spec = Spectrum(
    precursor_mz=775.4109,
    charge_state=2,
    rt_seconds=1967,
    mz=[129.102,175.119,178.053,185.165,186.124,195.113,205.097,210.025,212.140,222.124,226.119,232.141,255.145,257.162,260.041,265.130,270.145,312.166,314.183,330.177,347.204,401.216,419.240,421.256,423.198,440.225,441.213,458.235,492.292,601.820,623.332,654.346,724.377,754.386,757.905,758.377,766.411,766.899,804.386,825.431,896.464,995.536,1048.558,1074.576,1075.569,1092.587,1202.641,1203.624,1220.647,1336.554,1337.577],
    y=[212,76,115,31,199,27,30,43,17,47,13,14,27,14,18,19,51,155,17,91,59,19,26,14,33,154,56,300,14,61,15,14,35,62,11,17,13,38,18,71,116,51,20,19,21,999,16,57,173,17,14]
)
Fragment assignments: y1 +R 175.119, y3 +FV 421.256, y4 +A 492.292, y5 +M 623.332, y6 +T 724.377, y7 +T 825.431, y8 +A 896.464, y9 +V 995.536, y10 +P 1092.587, y11 +Q 1220.647, b4 330.177, b5 +Q 458.235, y2-17 257.162, y10-18 1074.576, y10-17 1075.569, y11-18 1202.641, y11-17 1203.624, y11-18^2 601.820, b4-18 312.166, b5-18 440.225, b5-17 441.213, p-18^2 766.411, p-17^2 766.899, int. GK 186.124, int. QP 226.119, int. GKQ 314.183, int. SGKQ 401.216
Candidate peptides:
- GSGKQPVATTMAFVR (prob. 99%)
Monoisotopic mass: 1548.8082 Da
Precursor mass error: -0.6 ppm
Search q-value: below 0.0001
From protein: Pyruvate dehydrogenase E1 component (aceE, Q0RFQ0)
Neutral mass: 1548.807 Da

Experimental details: Origin (species): Frankia alni ACN14a. The proteins underwent trypsin digestion. Data acquired on Q Exactive.